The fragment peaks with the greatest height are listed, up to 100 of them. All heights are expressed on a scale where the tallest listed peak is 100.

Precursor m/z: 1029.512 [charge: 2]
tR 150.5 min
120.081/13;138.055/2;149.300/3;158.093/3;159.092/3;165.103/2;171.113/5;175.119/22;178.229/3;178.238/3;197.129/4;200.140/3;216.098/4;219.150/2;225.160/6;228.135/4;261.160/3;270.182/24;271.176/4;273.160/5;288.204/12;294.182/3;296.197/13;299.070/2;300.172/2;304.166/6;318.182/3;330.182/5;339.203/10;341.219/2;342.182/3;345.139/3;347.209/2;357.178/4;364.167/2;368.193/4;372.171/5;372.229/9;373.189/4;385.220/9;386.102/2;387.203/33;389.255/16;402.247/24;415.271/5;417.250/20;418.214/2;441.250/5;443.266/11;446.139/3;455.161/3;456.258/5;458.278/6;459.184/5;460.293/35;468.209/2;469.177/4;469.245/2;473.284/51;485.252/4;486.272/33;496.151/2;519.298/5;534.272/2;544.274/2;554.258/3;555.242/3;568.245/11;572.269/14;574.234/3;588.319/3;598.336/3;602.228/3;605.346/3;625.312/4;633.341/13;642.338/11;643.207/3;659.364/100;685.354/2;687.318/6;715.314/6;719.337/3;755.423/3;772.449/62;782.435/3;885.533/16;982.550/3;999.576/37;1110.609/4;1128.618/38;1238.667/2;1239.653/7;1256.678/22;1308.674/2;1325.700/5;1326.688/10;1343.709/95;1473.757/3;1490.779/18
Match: LGVFC(+47.98)FSQENIIWANLR, probability 0.90
Modifications: trioxidation on C5; Calculated monoisotopic mass: 2057.0040 Da; Explained intensity: 70%; Cleavages seen: 15 of 16; Taxon: Homo sapiens; Stretches of unproven order: L1-G2
Peak identities:
* 120.081 = imm(F)
* 158.093 = y1-NH3
* 159.092 = imm(W)
* 171.113 = b2
* 175.119 = y1
* 200.140 = int. NI-CO
* 216.098 = int. SQ
* 228.135 = int. NI
* 270.182 = b3
* 271.176 = y2-NH3
* 288.204 = y2
* 299.070 = int. FC(+47.98)
* 300.172 = int. IW
* 304.166 = int. GVF
* 341.219 = int. NII
* 345.139 = int. SQE
* 357.178 = int. ENI
* 385.220 = y3-NH3
* 386.102 = int. C(+47.98)FS
* 389.255 = a4
* 402.247 = y3
* 417.250 = b4
* 446.139 = int. FC(+47.98)F
* 455.161 = int. GVFC(+47.98)
* 456.258 = y4-NH3
* 459.184 = int. SQEN
* 473.284 = y4
* 485.252 = int. IWAN
* 568.245 = b5
* 642.338 = y5-NH3
* 659.364 = y5
* 687.318 = a6
* 715.314 = b6
* 755.423 = y6-NH3
* 772.449 = y6
* 885.533 = y7
* 982.550 = y8-NH3
* 999.576 = y8
* 1110.609 = y9-H2O
* 1128.618 = y9
* 1238.667 = y10-H2O
* 1239.653 = y10-NH3
* 1256.678 = y10
* 1325.700 = y11-H2O
* 1326.688 = y11-NH3
* 1343.709 = y11
* 1473.757 = y12-NH3
* 1490.779 = y12

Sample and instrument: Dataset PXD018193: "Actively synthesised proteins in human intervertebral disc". Sample organism: Homo sapiens. Sample conditions: material: nucleus pulposus; treatment: ex vivo explant culture with heavy arginine and lysine in hypoxia (1% oxygen); time: 7 days; medium: arginine- and lysine-free alpha-MEM with 10% dialysed FBS, Arg6 and Lys4. Digestion protease: trypsin. Fragmentation: HCD; instrument: Orbitrap Fusion Lumos.